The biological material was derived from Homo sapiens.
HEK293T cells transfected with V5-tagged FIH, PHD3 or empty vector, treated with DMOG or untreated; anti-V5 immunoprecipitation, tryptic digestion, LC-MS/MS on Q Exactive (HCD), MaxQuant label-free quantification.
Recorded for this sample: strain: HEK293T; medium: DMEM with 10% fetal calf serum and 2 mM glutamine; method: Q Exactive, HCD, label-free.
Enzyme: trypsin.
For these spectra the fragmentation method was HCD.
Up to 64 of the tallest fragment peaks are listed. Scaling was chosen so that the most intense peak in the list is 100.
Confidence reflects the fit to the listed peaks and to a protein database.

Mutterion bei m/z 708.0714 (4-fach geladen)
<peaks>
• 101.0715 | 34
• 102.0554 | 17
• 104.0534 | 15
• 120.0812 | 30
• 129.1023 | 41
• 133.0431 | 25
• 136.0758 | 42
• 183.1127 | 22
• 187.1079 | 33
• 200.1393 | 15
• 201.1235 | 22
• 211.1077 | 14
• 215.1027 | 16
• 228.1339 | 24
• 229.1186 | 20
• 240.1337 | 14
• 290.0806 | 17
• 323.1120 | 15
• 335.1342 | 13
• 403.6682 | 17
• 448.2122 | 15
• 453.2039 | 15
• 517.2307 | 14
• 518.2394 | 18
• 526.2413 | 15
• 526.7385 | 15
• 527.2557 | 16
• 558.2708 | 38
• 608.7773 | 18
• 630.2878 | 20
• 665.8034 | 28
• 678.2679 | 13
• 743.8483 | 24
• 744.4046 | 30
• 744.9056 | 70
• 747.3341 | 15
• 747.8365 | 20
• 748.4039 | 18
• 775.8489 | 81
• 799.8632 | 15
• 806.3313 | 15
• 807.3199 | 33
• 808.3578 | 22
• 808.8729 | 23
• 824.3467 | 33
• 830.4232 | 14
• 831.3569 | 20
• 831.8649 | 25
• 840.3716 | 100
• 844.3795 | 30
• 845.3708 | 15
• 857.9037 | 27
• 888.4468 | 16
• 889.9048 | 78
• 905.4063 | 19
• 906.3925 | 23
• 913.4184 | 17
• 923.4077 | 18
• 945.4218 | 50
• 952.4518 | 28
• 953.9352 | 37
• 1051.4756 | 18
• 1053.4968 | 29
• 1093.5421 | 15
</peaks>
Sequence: QKFMC(cam)EVQVEGYNYTGM(ox)GNSTNKK - 99%
PTMs: carbamidomethylation on C5 and oxidation on M17 | Precursor mass error: -0.1 ppm | Intensity explained: 75% | Cleavages seen: 12 of 23 | Source protein: ATP-dependent RNA helicase A (DHX9, Q08211) | Taxon: Homo sapiens | Precursor neutral mass: 2828.256 Da | Residues whose order the peaks leave open: Q1-E6, G18-K24
Peak identities: 748.4039 (y7); 448.2122 (y8++); 952.4518 (y9); 1053.4968 (y10); 527.2557 (y10++); 608.7773 (y11++); 665.8034 (y12++); 747.3341 (y13++); 775.8489 (y14++); 840.3716 (y15++); 889.9048 (y16++); 953.9352 (y17++); 824.3467 (b6); 923.4077 (b7); 1051.4756 (b8); 526.2413 (b8++); 129.1023 (y1-H2O); 743.8483 (y14-CH4SO++); 831.3569 (y15-H2O++); 831.8649 (y15-NH3++); 857.9037 (y16-CH4SO++); 945.4218 (y17-NH3++); 240.1337 (b2-NH3); 518.2394 (b4-NH3); 678.2679 (b5-NH3); 806.3313 (b6-H2O); 807.3199 (b6-NH3); 403.6682 (b6-H2O++); 905.4063 (b7-H2O); 906.3925 (b7-NH3); 453.2039 (b7-H2O++); 517.2307 (b8-H2O++); 101.0715 (a1); 200.1393 (int VQ-CO); 201.1235 (int EV-CO); 211.1077 (int EV-H2O); 228.1339 (int VQ); 229.1186 (int EV); 290.0806 (int C(cam)E); 335.1342 (int GYN); 102.0554 (E immonium); 104.0534 (M immonium); 120.0812 (F immonium); 133.0431 (C(cam) immonium); 136.0758 (Y immonium); 526.7385 (b8++ isotope); 747.8365 (y13++ isotope)